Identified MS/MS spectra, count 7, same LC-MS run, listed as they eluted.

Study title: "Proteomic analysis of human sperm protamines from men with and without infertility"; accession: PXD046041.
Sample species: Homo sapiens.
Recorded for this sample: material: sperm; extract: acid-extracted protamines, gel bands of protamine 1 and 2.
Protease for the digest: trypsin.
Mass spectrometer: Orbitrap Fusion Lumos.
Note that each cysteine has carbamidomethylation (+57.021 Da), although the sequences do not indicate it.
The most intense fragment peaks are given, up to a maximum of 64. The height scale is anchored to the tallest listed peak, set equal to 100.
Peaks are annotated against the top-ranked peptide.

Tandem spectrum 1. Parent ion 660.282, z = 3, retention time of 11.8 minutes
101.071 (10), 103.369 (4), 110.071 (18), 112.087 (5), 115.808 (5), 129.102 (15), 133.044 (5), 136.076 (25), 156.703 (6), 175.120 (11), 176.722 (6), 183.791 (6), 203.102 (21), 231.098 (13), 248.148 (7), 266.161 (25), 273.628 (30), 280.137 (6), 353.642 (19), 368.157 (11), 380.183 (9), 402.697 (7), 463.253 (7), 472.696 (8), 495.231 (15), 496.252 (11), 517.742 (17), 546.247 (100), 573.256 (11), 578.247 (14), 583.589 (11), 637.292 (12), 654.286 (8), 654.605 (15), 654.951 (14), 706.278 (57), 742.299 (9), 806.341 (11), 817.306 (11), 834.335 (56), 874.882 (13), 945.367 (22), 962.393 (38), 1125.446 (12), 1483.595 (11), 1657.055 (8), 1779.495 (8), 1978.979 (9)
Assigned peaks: y1 175.120, y4 546.247, y4++ 273.628, y5 706.278, y5++ 353.642, y6 834.335, y7 962.393, y8 1125.446, y11 1483.595, y11++ 742.299, y12++ 806.341, y13++ 874.882, y13+++ 583.589, b2 231.098, b3 368.157, b4 496.252, b9++ 573.256, b10++ 637.292, y6-NH3 817.306, y7-NH3 945.367, a2 203.102, prec-H2O+++ 654.286, prec-NH3+++ 654.605, internal HK 266.161, Q immonium 101.071, H immonium 110.071, R-NH3 immonium 112.087, C(cam) immonium 133.044, Y immonium 136.076
Sequence: TEHKPCTYQQCPCNR
Certainty: 0.99
Mods: only the fixed ones | Species: Homo sapiens

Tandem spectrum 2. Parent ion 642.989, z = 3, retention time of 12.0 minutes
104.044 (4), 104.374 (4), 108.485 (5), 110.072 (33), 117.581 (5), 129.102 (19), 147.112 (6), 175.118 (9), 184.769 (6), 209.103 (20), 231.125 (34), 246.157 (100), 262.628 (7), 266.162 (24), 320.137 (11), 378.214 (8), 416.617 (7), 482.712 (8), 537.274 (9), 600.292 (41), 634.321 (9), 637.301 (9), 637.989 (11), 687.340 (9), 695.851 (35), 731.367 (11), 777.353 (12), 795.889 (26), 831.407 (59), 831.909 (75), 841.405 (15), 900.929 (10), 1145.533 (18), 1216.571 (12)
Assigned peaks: y1 175.118, y2 246.157, y14++ 695.851, y15++ 731.367, y16++ 795.889, y17++ 831.407, b2 266.162, b5 537.274, b6 634.321, b12++ 600.292, b17++ 841.405, y14-NH3++ 687.340, prec-NH3+++ 637.301, internal HA 209.103, H immonium 110.072, y17++ isotope 831.909
Sequence: KHAEAPAGENPPRGPGDAR
Certainty: 0.90
Mods: none | Species: Homo sapiens

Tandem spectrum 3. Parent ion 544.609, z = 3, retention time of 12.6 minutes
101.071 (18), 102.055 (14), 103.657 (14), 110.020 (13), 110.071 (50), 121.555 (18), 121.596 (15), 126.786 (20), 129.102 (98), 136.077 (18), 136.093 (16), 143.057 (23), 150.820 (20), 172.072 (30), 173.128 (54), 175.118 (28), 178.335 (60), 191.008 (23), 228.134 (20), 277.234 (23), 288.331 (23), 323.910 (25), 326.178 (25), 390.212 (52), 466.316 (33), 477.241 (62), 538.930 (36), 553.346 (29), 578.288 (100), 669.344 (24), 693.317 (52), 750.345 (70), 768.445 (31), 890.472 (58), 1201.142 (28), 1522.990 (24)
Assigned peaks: y1 175.118, y3 390.212, y4 477.241, y5 578.288, y6 693.317, y7 750.345, b4 466.316, b5 553.346, b8 768.445, prec-NH3+++ 538.930, Q immonium 101.071
Sequence: RPVLSGTGNGDTSQSR
Certainty: 0.99
Mods: none | Species: Homo sapiens

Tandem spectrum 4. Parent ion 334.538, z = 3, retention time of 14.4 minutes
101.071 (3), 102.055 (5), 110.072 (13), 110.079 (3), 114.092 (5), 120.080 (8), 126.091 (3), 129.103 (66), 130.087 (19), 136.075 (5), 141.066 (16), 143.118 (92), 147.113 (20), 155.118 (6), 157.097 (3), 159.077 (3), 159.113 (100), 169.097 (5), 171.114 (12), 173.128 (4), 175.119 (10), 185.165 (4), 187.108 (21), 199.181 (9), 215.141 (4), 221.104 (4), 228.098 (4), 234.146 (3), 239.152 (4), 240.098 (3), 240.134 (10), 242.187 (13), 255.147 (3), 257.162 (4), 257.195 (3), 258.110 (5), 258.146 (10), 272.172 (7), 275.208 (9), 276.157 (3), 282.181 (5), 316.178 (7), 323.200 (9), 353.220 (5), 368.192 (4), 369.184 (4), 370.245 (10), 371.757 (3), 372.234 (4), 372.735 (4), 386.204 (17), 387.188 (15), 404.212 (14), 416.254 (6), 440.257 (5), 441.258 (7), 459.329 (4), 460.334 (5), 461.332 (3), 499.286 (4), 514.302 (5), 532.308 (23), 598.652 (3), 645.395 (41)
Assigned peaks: y1 147.113, y2 276.157, y3 404.212, y4 532.308, y5 645.395, y5++ 323.200, y6++ 372.735, y7++ 416.254, b2 171.114, b3 258.146, y1-H2O 129.103, y1-NH3 130.087, y3-H2O 386.204, y3-NH3 387.188, y4-H2O 514.302, b3-H2O 240.134, a2 143.118, internal SV-CO 159.113, internal SV-H2O 169.097, internal SV 187.108, internal QE-H2O 240.098, internal LK 242.187, internal KQ 257.162, internal QE 258.110, internal LKQ 370.245, internal LKQE 499.286, Q immonium 101.071, E immonium 102.055
Sequence: GLSVLKQEK
Certainty: 0.99
Mods: none | Species: Homo sapiens

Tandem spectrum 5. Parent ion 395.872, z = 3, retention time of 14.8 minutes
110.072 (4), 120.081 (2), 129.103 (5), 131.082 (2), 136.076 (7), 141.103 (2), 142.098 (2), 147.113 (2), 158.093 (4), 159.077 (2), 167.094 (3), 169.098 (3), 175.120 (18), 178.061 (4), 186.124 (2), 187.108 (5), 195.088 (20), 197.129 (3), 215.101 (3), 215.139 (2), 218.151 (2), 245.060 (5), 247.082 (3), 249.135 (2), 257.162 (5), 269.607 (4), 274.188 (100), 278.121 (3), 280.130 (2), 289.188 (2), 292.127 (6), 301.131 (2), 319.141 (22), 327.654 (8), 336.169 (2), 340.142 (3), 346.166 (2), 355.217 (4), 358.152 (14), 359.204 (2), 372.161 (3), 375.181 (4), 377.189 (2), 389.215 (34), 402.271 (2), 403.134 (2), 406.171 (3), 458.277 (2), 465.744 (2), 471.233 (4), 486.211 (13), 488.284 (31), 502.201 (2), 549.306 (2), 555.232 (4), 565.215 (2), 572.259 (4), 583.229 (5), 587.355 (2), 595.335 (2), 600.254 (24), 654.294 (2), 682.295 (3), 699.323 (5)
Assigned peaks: y1 175.120, y3 359.204, y4 458.277, y5 595.335, y8++ 465.744, b2 159.077, y1-NH3 158.093, a2 131.082, H immonium 110.072, F immonium 120.081
Sequence: ASPTSFHVSPR
Certainty: 0.90
Mods: none | Species: Homo sapiens
Probably mixed in: GHYQNVVDVR [z=3] - b2 195.088, y2 274.188, b3 358.152, y3 389.215, b4 486.211, y4 488.284, y5 587.355, b5 600.254, b6 699.323

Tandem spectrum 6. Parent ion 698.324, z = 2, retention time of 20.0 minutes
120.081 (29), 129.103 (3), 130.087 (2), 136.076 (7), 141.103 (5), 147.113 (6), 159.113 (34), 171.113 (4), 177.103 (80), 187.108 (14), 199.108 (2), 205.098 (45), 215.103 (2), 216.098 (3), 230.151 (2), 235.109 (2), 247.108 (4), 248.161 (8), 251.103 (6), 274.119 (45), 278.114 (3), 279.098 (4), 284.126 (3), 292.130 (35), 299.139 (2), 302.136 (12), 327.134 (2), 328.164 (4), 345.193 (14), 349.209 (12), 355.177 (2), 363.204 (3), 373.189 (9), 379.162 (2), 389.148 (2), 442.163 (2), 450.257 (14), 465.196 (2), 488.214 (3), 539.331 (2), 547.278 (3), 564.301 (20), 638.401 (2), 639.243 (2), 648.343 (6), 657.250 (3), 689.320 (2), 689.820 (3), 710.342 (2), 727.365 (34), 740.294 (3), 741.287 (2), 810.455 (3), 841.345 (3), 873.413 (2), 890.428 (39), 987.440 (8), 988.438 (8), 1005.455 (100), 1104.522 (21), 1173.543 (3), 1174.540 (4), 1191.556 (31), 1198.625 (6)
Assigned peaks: y1 147.113, y2 248.161, y3 349.209, y4 450.257, y5 564.301, y6 727.365, y7 890.428, y8 1005.455, y9 1104.522, y10 1191.556, b2 205.098, b3 292.130, y1-H2O 129.103, y1-NH3 130.087, y2-H2O 230.151, y5-NH3 547.278, y6-NH3 710.342, y6-H2O++ 355.177, y8-H2O 987.440, y8-NH3 988.438, y10-H2O 1173.543, y10-NH3 1174.540, b3-H2O 274.119, b4-H2O 373.189, b5-H2O 488.214, a2 177.103, prec-H2O++ 689.320, prec-NH3++ 689.820, internal SV-CO 159.113, internal SV 187.108, internal VD 215.103, internal NT 216.098, internal FS 235.109, internal DY-CO 251.103, internal YN 278.114, internal DY 279.098, internal SVD-H2O 284.126, internal YY-CO 299.139, internal SVD 302.136, internal YY 327.134, internal YNT 379.162, internal DYY 442.163, internal SVDY 465.196, F immonium 120.081, Y immonium 136.076
Sequence: GFSVDYYNTTTK
Certainty: 0.99
Mods: none | Species: Homo sapiens

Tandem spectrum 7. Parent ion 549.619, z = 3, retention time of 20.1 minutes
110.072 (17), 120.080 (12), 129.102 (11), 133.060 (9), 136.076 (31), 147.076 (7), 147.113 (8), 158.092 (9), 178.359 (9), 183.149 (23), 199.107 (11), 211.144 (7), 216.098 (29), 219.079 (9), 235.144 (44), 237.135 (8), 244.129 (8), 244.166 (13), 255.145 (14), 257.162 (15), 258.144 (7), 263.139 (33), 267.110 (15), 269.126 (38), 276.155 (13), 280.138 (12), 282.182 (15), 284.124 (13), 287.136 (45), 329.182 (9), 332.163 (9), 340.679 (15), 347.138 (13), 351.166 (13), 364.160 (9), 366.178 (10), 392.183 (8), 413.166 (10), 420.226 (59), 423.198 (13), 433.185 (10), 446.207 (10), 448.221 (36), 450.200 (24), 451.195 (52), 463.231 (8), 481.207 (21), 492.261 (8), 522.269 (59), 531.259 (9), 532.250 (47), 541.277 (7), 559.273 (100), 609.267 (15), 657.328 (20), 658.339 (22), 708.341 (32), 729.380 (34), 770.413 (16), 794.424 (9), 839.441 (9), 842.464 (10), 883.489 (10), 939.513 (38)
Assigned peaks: y1 147.113, y2 276.155, y5 559.273, y5++ 280.138, y6 658.339, y7 729.380, y8 842.464, y9 939.513, b2 263.139, b4 481.207, b5 609.267, b6 708.341, y1-H2O 129.102, y2-H2O 258.144, a2 235.144, internal PIA 282.182, internal PAD 284.124, internal AM(ox)Q 347.138, internal PADE 413.166, internal VAM(ox)Q 446.207, Y immonium 136.076
Sequence: YVAM(ox)QVPIAVPADEK
Certainty: 0.99
Mods: oxidation on M4 | Species: Homo sapiens